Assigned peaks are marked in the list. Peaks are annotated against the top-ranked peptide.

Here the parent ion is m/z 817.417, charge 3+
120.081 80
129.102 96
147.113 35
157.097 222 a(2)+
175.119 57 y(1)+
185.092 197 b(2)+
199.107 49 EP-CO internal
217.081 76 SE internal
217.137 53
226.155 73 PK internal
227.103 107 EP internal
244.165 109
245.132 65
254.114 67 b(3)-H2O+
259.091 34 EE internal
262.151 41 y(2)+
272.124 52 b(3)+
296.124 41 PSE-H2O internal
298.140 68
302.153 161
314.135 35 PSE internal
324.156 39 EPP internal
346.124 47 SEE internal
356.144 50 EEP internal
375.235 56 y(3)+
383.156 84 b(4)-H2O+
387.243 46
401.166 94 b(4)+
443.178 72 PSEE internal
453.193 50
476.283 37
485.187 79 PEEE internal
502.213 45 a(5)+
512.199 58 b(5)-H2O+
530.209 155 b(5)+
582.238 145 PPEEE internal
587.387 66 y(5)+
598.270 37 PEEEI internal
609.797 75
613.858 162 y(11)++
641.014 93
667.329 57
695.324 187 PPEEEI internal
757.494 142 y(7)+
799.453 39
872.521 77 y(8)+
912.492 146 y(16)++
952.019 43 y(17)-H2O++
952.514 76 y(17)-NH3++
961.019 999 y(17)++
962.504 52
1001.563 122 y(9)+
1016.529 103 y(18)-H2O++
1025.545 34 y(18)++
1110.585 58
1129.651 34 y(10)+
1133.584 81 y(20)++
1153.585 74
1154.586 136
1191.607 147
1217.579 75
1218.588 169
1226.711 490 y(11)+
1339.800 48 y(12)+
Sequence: SPSEEPPEEEIPKEDGILVLSR
How sure: firm, 99%
Modified residues: none; Matched intensity: 73%; Bond coverage: 15 of 21; Protein: Protein disulfide-isomerase A2 (PDIA2, Q13087); Position in protein: 28-49; Observed mass: 2449.229 Da

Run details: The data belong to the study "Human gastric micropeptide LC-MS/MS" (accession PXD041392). The sample is from Homo sapiens. Sample details: extract: 3-10 kDa ultrafiltration fraction. Proteins were subjected to digestion with trypsin. Instrument: Orbitrap Fusion Lumos, HCD.